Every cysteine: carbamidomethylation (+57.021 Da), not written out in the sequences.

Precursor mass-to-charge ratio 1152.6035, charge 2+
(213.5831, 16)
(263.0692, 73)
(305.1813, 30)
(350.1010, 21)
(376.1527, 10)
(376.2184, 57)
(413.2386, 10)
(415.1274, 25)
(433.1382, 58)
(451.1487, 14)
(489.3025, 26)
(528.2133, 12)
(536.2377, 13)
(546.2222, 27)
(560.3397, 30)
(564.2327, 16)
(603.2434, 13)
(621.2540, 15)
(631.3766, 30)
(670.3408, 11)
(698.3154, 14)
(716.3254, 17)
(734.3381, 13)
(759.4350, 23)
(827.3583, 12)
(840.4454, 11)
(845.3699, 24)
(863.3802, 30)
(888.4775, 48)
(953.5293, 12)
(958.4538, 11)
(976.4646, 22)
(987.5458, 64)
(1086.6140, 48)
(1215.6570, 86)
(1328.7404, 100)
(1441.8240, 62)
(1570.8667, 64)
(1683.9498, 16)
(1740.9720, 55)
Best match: M(ox)DSTLGLEIIEVVEQAAIASAK
Match confidence: confident
Calculated mass: 2303.1930 Da; Share of listed intensity explained: 91%; Backbone bonds with an ion: 18 of 21; Protein match: D-fructose 1,6-bisphosphatase class 2/sedoheptulose 1,7-bisphosphatase (slr2094, P73922)
Annotation: 1328.7404 [y_13] | 1215.6570 [y_12] | 263.0692 [b_2] | 987.5458 [y_10] | 1570.8667 [y_15] | 1441.8240 [y_14] | 433.1382 [b_4-H2O] | 376.2184 [y_4] | 1740.9720 [y_17] | 1086.6140 [y_11] | 888.4775 [y_9] | 863.3802 [b_8] | 631.3766 [y_7] | 560.3397 [y_6] | 305.1813 [y_3] | 546.2222 [b_5-H2O] | 489.3025 [y_5] | 845.3699 [b_8-H2O] | 759.4350 [y_8] | 976.4646 [b_9] | 350.1010 [b_3] | 716.3254 [b_7-H2O] | 564.2327 [b_5] | 1683.9498 [y_16] | 621.2540 [b_6] | 451.1487 [b_4] | 734.3381 [b_7] | 603.2434 [b_6-H2O] | 536.2377 [a_5] | 958.4538 [b_9-H2O] | 670.3408 [b_7-CH4SO] | 413.2386 [LGLE internal]

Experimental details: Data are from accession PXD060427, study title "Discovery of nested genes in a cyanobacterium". In terms of species, the sample is from Synechocystis sp. PCC 6803. The study combined ribosome profiling and deep proteomics to identify nested genes in the cyanobacterium Synechocystis sp. PCC 6803. FLAG-tagged proteins, including nested-gene products and their host-gene products, with sfGFP-FLAG as control, were expressed from a rhamnose-inducible plasmid and subjected to anti-FLAG co-immunoprecipitation in triplicate. Sample conditions: strain: PCC 6803 wild type; material: cells; genotype: wild type carrying rhamnose-inducible FLAG-tagged protein plasmid; medium: CD medium, high-density cultivation; time: 24 h after rhamnose induction; extract: anti-FLAG co-immunoprecipitation eluate. The sample was digested using trypsin. The mass spectrometer was Q Exactive HF. Processing: isotope clusters collapsed and converted to charge 1; other peaks left as measured.